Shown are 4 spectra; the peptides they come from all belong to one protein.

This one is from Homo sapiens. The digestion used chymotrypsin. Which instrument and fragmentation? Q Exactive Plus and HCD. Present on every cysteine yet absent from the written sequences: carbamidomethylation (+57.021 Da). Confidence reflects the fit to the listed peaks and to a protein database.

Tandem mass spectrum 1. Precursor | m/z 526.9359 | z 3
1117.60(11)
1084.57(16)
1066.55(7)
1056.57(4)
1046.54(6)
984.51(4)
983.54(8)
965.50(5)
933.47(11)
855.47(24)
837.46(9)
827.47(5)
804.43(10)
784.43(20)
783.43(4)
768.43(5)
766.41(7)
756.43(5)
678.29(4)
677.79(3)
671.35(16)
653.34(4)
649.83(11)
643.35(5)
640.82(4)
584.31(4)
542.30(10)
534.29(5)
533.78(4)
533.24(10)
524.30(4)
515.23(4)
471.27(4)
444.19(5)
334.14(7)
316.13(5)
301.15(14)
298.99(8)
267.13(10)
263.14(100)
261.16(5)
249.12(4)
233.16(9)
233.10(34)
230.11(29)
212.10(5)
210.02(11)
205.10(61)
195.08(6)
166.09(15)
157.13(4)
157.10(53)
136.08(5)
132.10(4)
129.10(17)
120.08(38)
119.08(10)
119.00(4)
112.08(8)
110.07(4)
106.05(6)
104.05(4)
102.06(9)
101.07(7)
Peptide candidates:
  TMTQALEARLGGSPF (99%)
Fragment ions: 101.07: imm(Q) | 102.06: imm(E) | 104.05: imm(M) | 120.08: imm(F) | 166.09: y1 | 205.10: a2 | 212.10: int(TQ-H2O) | 230.11: int(TQ) | 233.10: b2 | 263.14: y2 | 301.15: int(TQA) | 316.13: b3-H2O | 334.14: b3 | 444.19: b4-H2O | 515.23: b5-H2O | 533.24: b5 | 649.83: b13-H2O(2+) | 804.43: y8 | 933.47: y9 | 1117.60: y11

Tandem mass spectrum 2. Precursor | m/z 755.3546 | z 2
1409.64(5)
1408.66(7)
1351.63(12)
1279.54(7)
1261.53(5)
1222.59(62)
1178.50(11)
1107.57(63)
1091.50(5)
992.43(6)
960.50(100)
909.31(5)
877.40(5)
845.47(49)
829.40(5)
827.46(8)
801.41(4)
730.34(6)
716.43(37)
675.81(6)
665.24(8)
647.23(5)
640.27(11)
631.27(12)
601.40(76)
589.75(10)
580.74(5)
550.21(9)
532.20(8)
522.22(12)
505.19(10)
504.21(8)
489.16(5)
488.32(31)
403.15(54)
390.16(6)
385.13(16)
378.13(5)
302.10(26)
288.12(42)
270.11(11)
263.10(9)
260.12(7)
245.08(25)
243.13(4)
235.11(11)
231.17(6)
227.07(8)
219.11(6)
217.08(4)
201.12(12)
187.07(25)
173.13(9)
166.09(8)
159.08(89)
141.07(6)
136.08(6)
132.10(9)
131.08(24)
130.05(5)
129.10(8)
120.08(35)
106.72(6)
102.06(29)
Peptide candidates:
  TGEDFDEDLRTVL (99%)
Fragment ions: 102.06: imm(E) | 120.08: imm(F) | 131.08: a2 | 132.10: y1 | 141.07: b2-H2O | 159.08: b2 | 173.13: int(TV-CO) | 187.07: int(GE) | 201.12: int(TV) | 217.08: int(ED-CO) | 227.07: int(ED-H2O) | 231.17: y2 | 235.11: int(DF-CO) | 245.08: int(ED) | 260.12: a3 | 263.10: int(DF) | 270.11: b3-H2O | 288.12: b3 | 302.10: int(GED) | 378.13: int(DFD) | 385.13: b4-H2O | 403.15: b4 | 488.32: y4 | 522.22: a5 | 532.20: b5-H2O | 550.21: b5 | 580.74: b10-H2O(2+) | 589.75: b10(2+) | 601.40: y5 | 631.27: b11-H2O(2+) | 640.27: b11(2+) | 647.23: b6-H2O | 665.24: b6 | 716.43: y6 | 827.46: y7-H2O | 845.47: y7 | 909.31: b8 | 960.50: y8 | 1107.57: y9 | 1178.50: b10 | 1222.59: y10 | 1261.53: b11-H2O | 1279.54: b11 | 1351.63: y11 | 1408.66: y12

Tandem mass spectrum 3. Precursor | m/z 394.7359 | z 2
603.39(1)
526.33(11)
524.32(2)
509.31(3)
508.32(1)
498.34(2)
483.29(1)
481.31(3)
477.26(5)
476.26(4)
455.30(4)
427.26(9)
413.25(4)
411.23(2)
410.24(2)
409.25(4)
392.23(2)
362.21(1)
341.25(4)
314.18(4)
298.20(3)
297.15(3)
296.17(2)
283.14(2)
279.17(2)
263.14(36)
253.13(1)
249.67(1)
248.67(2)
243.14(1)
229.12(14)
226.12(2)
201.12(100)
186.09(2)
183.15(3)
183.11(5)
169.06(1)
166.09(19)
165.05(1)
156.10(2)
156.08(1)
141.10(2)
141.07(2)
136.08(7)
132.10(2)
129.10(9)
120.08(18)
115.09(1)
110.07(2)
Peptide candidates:
  ANKIVPF (98%)
Fragment ions: 120.08: imm(F) | 166.09: y1 | 169.06: b2-NH3 | 186.09: b2 | 263.14: y2 | 296.17: b3-H2O | 297.15: b3-NH3 | 314.18: b3 | 341.25: int(KIV) | 362.21: y3 | 409.25: b4-H2O | 410.24: b4-NH3 | 427.26: b4 | 455.30: int(NKIV) | 498.34: a5 | 508.32: b5-H2O | 509.31: b5-NH3 | 526.33: b5 | 603.39: y5

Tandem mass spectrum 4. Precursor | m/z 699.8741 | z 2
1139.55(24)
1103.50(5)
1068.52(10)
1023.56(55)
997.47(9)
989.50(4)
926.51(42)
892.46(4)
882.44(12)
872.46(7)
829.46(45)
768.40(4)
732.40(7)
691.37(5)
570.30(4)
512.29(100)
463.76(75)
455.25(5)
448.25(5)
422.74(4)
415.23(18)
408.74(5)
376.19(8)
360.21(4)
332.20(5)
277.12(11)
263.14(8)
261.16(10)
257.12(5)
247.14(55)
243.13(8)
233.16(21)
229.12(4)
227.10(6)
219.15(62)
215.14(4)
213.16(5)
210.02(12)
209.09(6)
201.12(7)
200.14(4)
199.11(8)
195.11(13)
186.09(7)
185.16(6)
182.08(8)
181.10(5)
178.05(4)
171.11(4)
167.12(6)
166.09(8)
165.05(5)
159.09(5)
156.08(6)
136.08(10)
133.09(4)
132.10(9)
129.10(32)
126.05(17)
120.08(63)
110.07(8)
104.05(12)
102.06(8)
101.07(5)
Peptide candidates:
  VFEPPPGVKANML (99%)
Fragment ions: 102.06: imm(E) | 104.05: imm(M) | 120.08: imm(F) | 132.10: y1 | 167.12: int(PP-CO) | 186.09: int(AN) | 195.11: int(PP) | 199.11: int(EP-CO) | 200.14: int(KA) | 209.09: int(EP-H2O) | 219.15: a2 | 227.10: int(EP) | 247.14: b2 | 263.14: y2 | 277.12: int(FE) | 376.19: b3 | 415.23: y8(2+) | 448.25: int(PPPGV) | 455.25: y9-NH3(2+) | 463.76: y9(2+) | 512.29: y10(2+) | 570.30: b5 | 732.40: y7 | 829.46: y8 | 926.51: y9 | 1023.56: y10

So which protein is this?
Cytoplasmic dynein 1 heavy chain 1 (DYNC1H1, Q14204).